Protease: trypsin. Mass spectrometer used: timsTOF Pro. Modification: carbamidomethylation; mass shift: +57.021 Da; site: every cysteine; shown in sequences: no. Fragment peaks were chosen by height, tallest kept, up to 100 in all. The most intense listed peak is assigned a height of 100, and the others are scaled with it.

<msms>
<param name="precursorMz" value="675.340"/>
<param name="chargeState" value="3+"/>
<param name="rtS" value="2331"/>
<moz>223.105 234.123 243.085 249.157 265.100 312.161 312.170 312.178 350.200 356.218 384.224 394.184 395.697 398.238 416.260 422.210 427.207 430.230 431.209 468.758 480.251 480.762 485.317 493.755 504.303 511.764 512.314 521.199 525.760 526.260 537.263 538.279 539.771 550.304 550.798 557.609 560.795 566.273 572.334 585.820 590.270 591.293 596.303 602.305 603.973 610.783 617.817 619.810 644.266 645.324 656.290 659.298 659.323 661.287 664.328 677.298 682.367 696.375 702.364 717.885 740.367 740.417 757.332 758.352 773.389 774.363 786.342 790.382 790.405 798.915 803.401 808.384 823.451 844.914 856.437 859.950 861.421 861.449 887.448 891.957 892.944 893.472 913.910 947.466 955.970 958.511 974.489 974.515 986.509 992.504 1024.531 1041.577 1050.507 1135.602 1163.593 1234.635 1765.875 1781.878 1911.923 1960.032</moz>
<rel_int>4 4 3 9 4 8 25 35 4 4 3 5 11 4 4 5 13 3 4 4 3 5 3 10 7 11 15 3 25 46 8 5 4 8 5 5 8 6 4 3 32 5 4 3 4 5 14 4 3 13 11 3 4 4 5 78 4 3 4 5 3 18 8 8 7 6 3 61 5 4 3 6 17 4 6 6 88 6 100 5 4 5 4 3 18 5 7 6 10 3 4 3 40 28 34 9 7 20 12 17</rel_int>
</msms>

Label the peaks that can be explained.
312.178 y2 +HR; 427.207 y3 +D; 590.270 y4 +Y; 677.298 y5 +S; 790.382 y6 +L; 395.697 y6²⁺; 861.421 y7 +A; 431.209 y7²⁺; 974.515 y8 +L; 1781.878 y14; 955.970 y15²⁺ +E; 356.218 b3 +IEI; 512.314 b4 +R; 740.417 b6 +PM; 887.448 b7 +M[Oxidation]; 1050.507 b8 +Y; 525.760 b8²⁺; 1163.593 b9 +L; 1234.635 b10 +A; 617.817 b10²⁺; 717.885 b12²⁺ +LS; 659.298 y5-H2O; 422.210 y7-H2O²⁺; 947.466 y15-NH3²⁺; 823.451 b7-CH4SO; 986.509 b8-CH4SO; 790.405 b13-H2O²⁺; 1135.602 a9

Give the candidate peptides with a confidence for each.
IEIRPMM[Oxidation]YLALSYDHR [fairly confident, 95%]; else IEIRPM[Oxidation]MYLALSYDHR [doubtful, 5%]

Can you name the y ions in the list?
y2, y3, y4, y5, y6, y7, y8, y14 and y15.